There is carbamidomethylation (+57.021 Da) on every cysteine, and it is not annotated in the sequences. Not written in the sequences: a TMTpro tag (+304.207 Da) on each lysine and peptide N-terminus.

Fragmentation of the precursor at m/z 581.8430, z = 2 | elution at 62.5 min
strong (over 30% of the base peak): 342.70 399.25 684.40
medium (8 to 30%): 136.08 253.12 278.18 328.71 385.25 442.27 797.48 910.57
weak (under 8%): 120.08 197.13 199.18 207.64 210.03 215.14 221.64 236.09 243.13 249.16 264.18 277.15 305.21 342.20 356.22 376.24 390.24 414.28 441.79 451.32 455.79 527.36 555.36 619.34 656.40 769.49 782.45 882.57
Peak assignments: y2 +YA (253.12), b1 +H (442.27), b2 +L (555.36), b3 +E (684.40), b4 +I (797.48), b4^2+ (399.25), b5 +I (910.57), b5^2+ (455.79), b4-H2O^2+ (390.24), a1 (414.28), a2 (527.36), a3 (656.40), a4 (769.49), a5 (882.57), LE-CO internal (215.14), LE internal (243.13), IY-CO internal (249.16), IY internal (277.15), LEI internal (356.22), Y immonium (136.08), tag ion (305.21)
Possible peptides:
1. HLEIIYA - very likely
Modifications: only the fixed ones | Elemental formula: C49[13C]7H88N10[15N]2O14 | Error: -0.3 ppm | Matched intensity: 61% | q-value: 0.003 | Protein: Glycogen phosphorylase, brain form (Pygb, Q8CI94) | Termini: one end was not made by the enzyme | Order not fixed by the main ion series: Y6-A7

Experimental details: The sample was taken from Mus musculus. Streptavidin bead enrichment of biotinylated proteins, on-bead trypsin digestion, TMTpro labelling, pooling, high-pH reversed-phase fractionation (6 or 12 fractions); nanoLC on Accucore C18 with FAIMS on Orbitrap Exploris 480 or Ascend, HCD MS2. Protease: trypsin. Ion dissociation was performed by HCD.